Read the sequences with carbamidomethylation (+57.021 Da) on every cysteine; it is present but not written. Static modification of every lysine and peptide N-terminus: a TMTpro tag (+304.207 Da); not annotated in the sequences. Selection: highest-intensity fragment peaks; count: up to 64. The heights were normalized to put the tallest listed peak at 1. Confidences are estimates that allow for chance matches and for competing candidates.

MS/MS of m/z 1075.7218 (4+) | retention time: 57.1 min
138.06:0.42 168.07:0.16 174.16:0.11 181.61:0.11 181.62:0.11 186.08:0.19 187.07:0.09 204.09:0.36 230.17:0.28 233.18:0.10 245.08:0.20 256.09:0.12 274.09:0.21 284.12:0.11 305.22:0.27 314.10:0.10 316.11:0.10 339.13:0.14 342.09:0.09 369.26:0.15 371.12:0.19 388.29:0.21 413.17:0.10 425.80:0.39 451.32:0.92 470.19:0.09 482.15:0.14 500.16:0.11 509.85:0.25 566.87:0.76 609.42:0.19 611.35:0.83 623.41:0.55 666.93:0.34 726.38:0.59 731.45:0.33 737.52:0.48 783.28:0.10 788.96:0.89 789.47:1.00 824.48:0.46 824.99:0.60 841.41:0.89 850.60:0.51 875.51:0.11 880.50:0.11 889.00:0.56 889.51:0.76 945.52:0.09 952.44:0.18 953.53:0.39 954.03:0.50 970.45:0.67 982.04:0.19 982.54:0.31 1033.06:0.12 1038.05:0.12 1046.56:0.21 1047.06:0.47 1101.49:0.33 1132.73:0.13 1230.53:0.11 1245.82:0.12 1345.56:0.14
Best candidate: KLPANISEDAEEGEVS[Phospho]DEDS[Phospho]ADEMEDDCK [0.99]
Formula: C151[13C]21H276N36[15N]6O76P2S2 | Calculated mass: 4298.8467 Da | Mass error: +2.7 ppm | Share of listed intensity explained: 80% | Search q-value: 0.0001 | Protein match: 1-phosphatidylinositol 4,5-bisphosphate phosphodiesterase eta-2 (Plch2, A2AP18) | Protein positions: 546-574 | Precursor neutral mass: 4298.858 Da | Residues the ladder does not order: P3-A4, V15-A21
Matched peaks: 187.07 -> internal DA | 245.08 -> internal ED | 305.22 -> whole tag | 316.11 -> internal EDA | 369.26 -> b1++ | 425.80 -> b2++ | 451.32 -> y1 | 509.85 -> b4++ | 566.87 -> b5++ | 611.35 -> y2 | 623.41 -> b6++ | 666.93 -> b7++ | 726.38 -> y3 | 731.45 -> b8++ | 737.52 -> b1 | 788.96 -> b9++ | 789.47 -> b9++ isotope | 824.48 -> b10++ | 824.99 -> b10++ isotope | 841.41 -> y4 | 850.60 -> b2 | 880.50 -> b11-NH3++ | 889.00 -> b11++ | 889.51 -> b11++ isotope | 952.44 -> y5-H2O | 953.53 -> b12++ | 954.03 -> b12++ isotope | 970.45 -> y5 | 982.04 -> b13++ | 982.54 -> b13++ isotope | 1038.05 -> b14-NH3++ | 1046.56 -> b14++ | 1047.06 -> b14++ isotope | 1101.49 -> y6 | 1132.73 -> b5 | 1230.53 -> y7 | 1245.82 -> b6 | 1345.56 -> y8

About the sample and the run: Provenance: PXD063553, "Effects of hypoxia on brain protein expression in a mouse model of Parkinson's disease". Derived from Mus musculus. The peptides result from digestion with trypsin. Precursors were fragmented using HCD.